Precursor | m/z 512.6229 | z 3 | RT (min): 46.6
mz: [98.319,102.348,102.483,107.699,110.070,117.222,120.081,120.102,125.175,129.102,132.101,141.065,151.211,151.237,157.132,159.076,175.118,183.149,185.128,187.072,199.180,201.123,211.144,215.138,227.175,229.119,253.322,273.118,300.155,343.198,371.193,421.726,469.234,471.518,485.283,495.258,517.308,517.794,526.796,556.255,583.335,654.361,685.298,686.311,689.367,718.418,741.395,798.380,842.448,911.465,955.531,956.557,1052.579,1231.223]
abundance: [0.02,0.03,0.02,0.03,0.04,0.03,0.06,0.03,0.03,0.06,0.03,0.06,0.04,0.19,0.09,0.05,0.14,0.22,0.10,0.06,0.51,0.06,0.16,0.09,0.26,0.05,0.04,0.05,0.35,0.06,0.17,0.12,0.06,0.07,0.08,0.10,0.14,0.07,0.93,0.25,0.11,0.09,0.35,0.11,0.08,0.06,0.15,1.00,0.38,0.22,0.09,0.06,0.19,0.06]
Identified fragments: 175.118 (y1) | 517.308 (y5) | 654.361 (y6) | 741.395 (y7) | 842.448 (y8) | 421.726 (y8^2) | 955.531 (y9) | 1052.579 (y10) | 526.796 (y10^2) | 583.335 (y11^2) | 187.072 (b2) | 300.155 (b3) | 371.193 (b4) | 517.794 (y10-18^2) | 159.076 (a2) | 343.198 (a4) | 110.070 (Imm-H)
Shortlist:
#1 ADLAIPITSHASLAR (prob. 99%)
Modified residues: none
Theoretical neutral mass: 1534.8467 Da
Mass error: +0.1 ppm
Cleavages seen: 10 of 14
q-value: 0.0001
Precursor neutral mass: 1534.847 Da

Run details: This one is from Arabidopsis thaliana. The sample: material: seedlings; time: 1 week old; genotype: wild type; treatment: GFP-Trap pull-down; extract: GFP-Trap immunoprecipitate, on-bead digest. Cleaved with trypsin. The spectra come from Orbitrap Eclipse, and fragmentation was by HCD.